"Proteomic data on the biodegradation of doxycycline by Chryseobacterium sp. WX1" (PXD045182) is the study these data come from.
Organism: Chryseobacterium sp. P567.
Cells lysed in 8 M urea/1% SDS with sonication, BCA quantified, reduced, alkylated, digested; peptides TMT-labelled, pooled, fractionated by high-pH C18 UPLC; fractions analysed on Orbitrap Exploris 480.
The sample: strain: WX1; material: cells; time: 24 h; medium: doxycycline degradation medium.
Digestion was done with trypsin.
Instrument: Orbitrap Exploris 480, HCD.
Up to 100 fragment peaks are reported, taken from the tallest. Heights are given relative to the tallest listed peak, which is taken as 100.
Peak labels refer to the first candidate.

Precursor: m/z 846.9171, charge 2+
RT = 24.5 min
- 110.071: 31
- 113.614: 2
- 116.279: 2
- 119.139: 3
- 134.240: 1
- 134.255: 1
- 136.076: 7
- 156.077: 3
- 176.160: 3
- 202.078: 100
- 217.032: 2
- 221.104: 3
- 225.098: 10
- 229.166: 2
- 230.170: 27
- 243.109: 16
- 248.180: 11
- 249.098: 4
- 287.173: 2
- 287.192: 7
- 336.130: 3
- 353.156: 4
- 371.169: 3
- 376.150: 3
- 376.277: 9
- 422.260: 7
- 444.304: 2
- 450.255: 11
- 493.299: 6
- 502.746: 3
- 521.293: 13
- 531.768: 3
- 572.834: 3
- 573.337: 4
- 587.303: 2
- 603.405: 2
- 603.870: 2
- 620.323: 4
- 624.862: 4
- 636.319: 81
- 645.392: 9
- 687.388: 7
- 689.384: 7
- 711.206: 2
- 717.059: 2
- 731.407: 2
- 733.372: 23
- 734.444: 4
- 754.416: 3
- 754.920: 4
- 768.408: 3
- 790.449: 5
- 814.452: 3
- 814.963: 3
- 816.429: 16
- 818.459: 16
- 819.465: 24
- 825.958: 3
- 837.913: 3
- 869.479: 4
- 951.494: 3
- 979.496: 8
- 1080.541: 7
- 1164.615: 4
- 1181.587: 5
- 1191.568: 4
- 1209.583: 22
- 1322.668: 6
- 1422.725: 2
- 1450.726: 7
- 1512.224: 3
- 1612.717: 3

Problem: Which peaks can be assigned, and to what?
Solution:
  243.109 y2
  371.169 y3
  444.304 b2
  687.388 b4
  816.429 b5
  979.496 b6
  1080.541 b7
  1209.583 b8
  1322.668 b9
  1450.726 b10
  225.098 y2-18
  353.156 y3-18
  1191.568 b8-18
  951.494 a6
  1181.587 a8
  1422.725 a10
  837.913 parent-18^2
  110.071 imm. H
  136.076 imm. Y
  230.170 cleaved tag

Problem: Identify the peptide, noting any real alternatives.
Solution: (+229.16)-LTNEEYTEIQHS - 99%

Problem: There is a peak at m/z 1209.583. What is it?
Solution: Ion b8 is the peak at m/z 1209.583: the first 8 residues (LTNEEYTE), charge 1+.